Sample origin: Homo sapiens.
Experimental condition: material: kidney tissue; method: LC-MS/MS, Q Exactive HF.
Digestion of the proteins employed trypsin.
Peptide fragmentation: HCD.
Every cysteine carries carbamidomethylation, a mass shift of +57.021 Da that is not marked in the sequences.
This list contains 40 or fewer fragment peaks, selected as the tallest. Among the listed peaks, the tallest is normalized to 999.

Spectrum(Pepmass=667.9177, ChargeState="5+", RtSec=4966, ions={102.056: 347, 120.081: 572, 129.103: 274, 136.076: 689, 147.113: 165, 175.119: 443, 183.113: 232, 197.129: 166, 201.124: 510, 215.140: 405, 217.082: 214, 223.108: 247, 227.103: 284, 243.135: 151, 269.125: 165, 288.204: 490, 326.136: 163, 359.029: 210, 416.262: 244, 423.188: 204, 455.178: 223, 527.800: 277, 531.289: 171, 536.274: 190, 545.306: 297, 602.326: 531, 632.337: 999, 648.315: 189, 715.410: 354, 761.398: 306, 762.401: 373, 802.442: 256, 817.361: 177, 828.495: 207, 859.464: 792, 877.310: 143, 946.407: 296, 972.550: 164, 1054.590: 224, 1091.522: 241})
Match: EVDPLVYNMSHEDPGNVSYSEIGGLSEQIR isolated at M+1 - 90%
Chemical formula: C143H220N38O52S
Calculated mass: 3333.5460 Da
Intensity explained: 53%
Backbone bonds with an ion: 8 of 29
Source protein: 26S proteasome regulatory subunit 10B (PSMC6, P62333)
Residues: 114-143
Observed mass: 3334.552 Da (M+1 peak)
Fragment ions:
| m/z | ion |
|---|---|
| 102.056 | a1 |
| 136.076 | imm. Y |
| 175.119 | y1 |
| 201.124 | a2 |
| 215.140 | internal-EI-CO |
| 217.082 | internal-SE |
| 243.135 | internal-EI |
| 269.125 | internal-PGN |
| 288.204 | y2 |
| 326.136 | b3-H2O |
| 416.262 | y3 |
| 423.188 | b4-H2O |
| 536.274 | b5-H2O |
| 545.306 | y4 |
| 632.337 | y5 |
| 802.442 | y7 |
| 859.464 | y8 |
| 972.550 | y9 |